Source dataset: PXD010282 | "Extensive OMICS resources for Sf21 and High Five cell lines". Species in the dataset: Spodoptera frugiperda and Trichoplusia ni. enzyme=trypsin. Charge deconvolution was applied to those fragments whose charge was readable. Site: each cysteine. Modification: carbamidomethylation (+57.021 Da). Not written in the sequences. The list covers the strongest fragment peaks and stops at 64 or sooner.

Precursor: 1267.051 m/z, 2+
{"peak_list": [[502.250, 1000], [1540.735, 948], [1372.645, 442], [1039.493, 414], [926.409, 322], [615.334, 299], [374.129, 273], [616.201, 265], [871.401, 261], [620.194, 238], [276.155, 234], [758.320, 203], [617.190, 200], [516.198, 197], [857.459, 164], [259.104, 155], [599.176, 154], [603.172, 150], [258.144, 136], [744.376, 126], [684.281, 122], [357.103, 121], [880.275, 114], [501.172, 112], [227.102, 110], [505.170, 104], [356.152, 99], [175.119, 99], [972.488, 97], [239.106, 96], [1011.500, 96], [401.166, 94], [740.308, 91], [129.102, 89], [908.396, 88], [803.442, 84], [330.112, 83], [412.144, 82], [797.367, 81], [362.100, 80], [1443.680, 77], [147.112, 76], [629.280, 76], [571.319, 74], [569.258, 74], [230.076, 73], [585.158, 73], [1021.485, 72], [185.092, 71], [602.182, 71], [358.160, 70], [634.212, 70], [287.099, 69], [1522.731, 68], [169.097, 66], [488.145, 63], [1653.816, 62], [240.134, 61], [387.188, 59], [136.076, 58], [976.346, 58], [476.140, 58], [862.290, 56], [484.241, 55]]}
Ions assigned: 147.112 = y1 | 276.155 = y2 | 502.250 = y4 | 615.334 = y5 | 744.376 = y6 | 857.459 = y7 | 972.488 = y8 | 1372.645 = y12 | 1443.680 = y13 | 1540.735 = y14 | 1653.816 = y15 | 634.212 = b6 | 880.275 = b8 | 129.102 = y1-H2O | 258.144 = y2-H2O | 387.188 = y3-H2O | 484.241 = y4-H2O | 1522.731 = y14-H2O | 330.112 = b3-H2O | 501.172 = b5-H2O | 616.201 = b6-H2O | 617.190 = b6-NH3 | 976.346 = b9-NH3 | 169.097 = int(PA) | 185.092 = int(PS) | 227.102 = int(PE) | 230.076 = int(ND) | 259.104 = int(SGN) | 287.099 = int(GND) | 358.160 = int(EDL) | 362.100 = int(DMD) | 374.129 = int(SGND) | 401.166 = int(PSSE) | 476.140 = int(NDMD) | 569.258 = int(PAPSSE) | 629.280 = int(PSSEDL)
Sequence: EMSGNDMDIPAPSSEDLELPEEK [0.99]
Chemical formula: C104H165N25O44S2
Intensity explained: 63%
Observed mass: 2532.087 Da